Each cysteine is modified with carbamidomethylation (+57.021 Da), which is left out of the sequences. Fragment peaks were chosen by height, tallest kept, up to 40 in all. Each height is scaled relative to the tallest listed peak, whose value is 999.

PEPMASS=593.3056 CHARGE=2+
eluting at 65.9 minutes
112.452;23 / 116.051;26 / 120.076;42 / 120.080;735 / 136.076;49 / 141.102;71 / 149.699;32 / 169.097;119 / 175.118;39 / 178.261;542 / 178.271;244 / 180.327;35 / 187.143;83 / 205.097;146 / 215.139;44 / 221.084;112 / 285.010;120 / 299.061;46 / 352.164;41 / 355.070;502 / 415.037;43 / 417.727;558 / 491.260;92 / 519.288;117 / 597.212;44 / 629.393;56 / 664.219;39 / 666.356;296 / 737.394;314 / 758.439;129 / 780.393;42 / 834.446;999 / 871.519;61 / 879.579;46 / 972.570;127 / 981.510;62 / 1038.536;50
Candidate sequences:
- FGFPAFSGISR (confident)
Intensity explained: 59%
Bonds covered: 7 of 10
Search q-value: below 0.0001
From protein: Biliverdin reductase A (BLVRA, A0A2I3LKA6)
Position in protein: 185-195
Measured neutral mass: 1184.597 Da
Residues the ladder does not order: S7-S10
Peak identities:
120.080  imm(F)
141.102  internal PA-CO
169.097  internal PA
175.118  y1
205.097  b2
352.164  b3
417.727  y8 2+
491.260  y9 2+
519.288  y5
666.356  y6
737.394  y7
834.446  y8
981.510  y9
1038.536  y10
Probable second peptide in the scan: LTTLELLEVR/2 at m/z 593.85, with b2 215.139, y5 629.393, y6 758.439, y7 871.519, y8 972.570

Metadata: Experimental condition: organism: Papio (baboon). Digested with trypsin. Fragmentation was carried out by HCD, with Orbitrap Fusion Lumos as the instrument.